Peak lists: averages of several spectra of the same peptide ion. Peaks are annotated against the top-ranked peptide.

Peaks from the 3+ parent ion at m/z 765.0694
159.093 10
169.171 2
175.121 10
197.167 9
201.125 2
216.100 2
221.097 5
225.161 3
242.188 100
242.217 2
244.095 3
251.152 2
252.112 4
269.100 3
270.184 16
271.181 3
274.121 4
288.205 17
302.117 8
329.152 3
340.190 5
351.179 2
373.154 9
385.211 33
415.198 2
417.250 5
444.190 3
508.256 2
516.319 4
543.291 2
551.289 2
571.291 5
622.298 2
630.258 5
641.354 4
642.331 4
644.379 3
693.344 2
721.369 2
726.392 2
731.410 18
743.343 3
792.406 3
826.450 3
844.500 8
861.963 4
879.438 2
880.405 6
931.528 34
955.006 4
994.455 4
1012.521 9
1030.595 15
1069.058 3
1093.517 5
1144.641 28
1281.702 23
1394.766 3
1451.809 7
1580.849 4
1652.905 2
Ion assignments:
159.09 imm. W
175.12 y1
201.13 int(SI)
216.10 int(SQ)
242.19 a2
251.15 int(LH)
252.11 int(HN)
270.18 b2
271.18 y2-NH3
274.12 int(DW-CO)
288.21 y2
302.12 int(DW)
329.15 int(AAEG)
351.18 int(HNV)
373.15 int(DWA)
385.21 b3
415.20 int(LDW)
417.25 y3
444.19 int(DWAA)
516.32 y4
543.29 a4
571.29 b4
641.35 y11++
642.33 b5
644.38 y5
731.41 y6
826.45 y15++
844.50 y7
861.96 y16++
931.53 y8
955.01 y17++
1012.52 b9
1030.60 y9
1069.06 y19++
1144.64 y10
1281.70 y11
1451.81 y13
1580.85 y14
Putative peptide: (+57.02)-VLDWAAEGLHNVSISQVELR
Probability: 99%
Mods: carbamidomethylation on the N-terminus
Formula: C101H161N29O32
Monoisotopic mass: 2292.1862 Da
Cleavages seen: 18 of 19
Species: Escherichia coli
Order taken from the database: G8-L9

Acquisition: Sample species: Escherichia coli. Fragmentation was carried out by HCD.